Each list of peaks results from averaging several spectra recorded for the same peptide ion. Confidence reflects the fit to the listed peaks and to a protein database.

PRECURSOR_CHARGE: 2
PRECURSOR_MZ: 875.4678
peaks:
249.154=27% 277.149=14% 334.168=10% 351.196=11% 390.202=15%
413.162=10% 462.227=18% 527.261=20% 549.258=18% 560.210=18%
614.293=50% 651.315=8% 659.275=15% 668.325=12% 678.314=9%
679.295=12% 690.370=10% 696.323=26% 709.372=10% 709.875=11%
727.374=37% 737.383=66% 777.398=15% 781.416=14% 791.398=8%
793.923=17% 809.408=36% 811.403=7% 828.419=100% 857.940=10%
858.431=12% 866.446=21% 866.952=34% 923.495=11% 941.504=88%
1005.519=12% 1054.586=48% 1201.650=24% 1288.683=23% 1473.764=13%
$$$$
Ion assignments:
- y3, 390.202
- y4, 527.261
- y5, 614.293
- y6, 727.374
- y7, 828.419
- y8, 941.504
- y9, 1054.586
- y10, 1201.650
- y11, 1288.683
- y13, 1473.764
- y13²⁺, 737.383
- y14²⁺, 793.923
- b2, 277.149
- b3, 334.168
- b4, 462.227
- b5, 549.258
- b6, 696.323
- b7, 809.408
- y8-H2O, 923.495
- b6-H2O, 678.314
- b6-NH3, 679.295
- b7-H2O, 791.398
- b9-H2O, 1005.519
- a2, 249.154
- a6, 668.325
- a7, 781.416
- prec-H2O²⁺, 866.446
- prec-H2O²⁺ M+1, 866.952
Assignment: YIGQSFIITLSHTNR
Probability: 99%
PTMs: none
Chemical formula: C79H124N22O23
Calculated mass: 1748.9210 Da
Explained intensity: 85%
Protein: NAD(P)H-quinone oxidoreductase subunit I, chloroplastic (ndhI, P46722)
Residues: 21-35
Organism: Zea mays

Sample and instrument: The sample derives from Zea mays. Note that fragmentation was by CID.